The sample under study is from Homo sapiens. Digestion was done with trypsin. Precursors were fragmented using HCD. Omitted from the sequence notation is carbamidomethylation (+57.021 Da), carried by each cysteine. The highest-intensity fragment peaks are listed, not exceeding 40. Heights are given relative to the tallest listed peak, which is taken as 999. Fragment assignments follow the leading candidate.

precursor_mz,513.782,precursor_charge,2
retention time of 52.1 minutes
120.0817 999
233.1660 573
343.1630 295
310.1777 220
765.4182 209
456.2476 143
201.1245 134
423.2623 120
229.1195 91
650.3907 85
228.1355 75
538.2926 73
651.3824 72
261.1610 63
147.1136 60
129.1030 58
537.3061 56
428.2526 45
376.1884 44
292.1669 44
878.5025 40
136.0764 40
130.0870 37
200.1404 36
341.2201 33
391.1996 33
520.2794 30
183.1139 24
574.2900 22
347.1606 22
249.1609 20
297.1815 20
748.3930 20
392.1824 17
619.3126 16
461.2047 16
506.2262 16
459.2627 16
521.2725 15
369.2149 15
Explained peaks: {"120.08": "immonium F", "129.10": "y1-H2O", "130.09": "y1-NH3", "136.08": "immonium Y", "147.11": "y1", "200.14": "int. IN-CO", "201.12": "int. LD-CO", "228.14": "int. IN", "229.12": "int. LD", "233.17": "a2", "261.16": "b2", "292.17": "y2-H2O", "310.18": "y2", "341.22": "int. INL", "343.16": "int. DIN", "376.19": "b3", "391.20": "int. NLY", "423.26": "y3", "456.25": "int. LDIN", "520.28": "y4-NH3", "537.31": "y4", "650.39": "y5", "748.39": "y6-NH3", "765.42": "y6", "878.50": "y7"}
Putative peptide: FLDINLYK isolated at M+1
Confidence in the match: high
Alternative assignments: FLDIN[+0.9840]LYK (very low)
Modified residues: none
Calculated mass: 1024.5593 Da
Neutral mass: 1025.549 Da (M+1 peak)
Order not fixed by the main ion series: none